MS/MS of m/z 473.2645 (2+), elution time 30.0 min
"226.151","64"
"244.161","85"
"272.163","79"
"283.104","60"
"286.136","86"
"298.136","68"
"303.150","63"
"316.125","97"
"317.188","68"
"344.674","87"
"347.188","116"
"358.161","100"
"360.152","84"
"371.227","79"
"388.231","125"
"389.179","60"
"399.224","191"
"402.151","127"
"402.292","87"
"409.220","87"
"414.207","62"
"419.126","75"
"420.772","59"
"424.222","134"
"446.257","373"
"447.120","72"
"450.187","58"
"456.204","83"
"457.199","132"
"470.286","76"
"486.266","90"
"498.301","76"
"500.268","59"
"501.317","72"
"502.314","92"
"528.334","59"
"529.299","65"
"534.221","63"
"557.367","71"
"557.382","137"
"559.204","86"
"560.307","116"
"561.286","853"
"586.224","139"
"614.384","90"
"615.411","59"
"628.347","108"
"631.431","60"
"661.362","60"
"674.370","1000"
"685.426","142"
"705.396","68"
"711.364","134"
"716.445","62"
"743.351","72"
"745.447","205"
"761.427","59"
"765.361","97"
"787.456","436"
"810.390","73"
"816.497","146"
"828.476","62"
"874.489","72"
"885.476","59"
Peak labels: 347.188 y3 +AEK, 446.257 y4 +V, 561.286 y5 +D, 674.370 y6 +L, 787.456 y7 +L, 874.489 y8 +S, 272.163 b3 +ASL, 500.268 b5 +LD, 244.161 a3, 399.224 LDVA internal
Top candidate: ASLLDVAEK (99%)
PTMs: none; Elemental formula: C41H72N10O15; Error: -3.6 ppm; Share of listed intensity explained: 41%; Backbone bonds with an ion: 6 of 8; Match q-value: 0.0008; Protein's organism: Caulobacter vibrioides

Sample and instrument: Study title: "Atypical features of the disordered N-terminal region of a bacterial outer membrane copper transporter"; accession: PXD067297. Sampled organism(s): Caulobacter vibrioides NA1000. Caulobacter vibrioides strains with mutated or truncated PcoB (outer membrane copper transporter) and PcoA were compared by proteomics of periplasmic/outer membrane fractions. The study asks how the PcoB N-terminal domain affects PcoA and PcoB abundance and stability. Cleaved with trypsin. Mass spectrometer used: timsTOF Pro.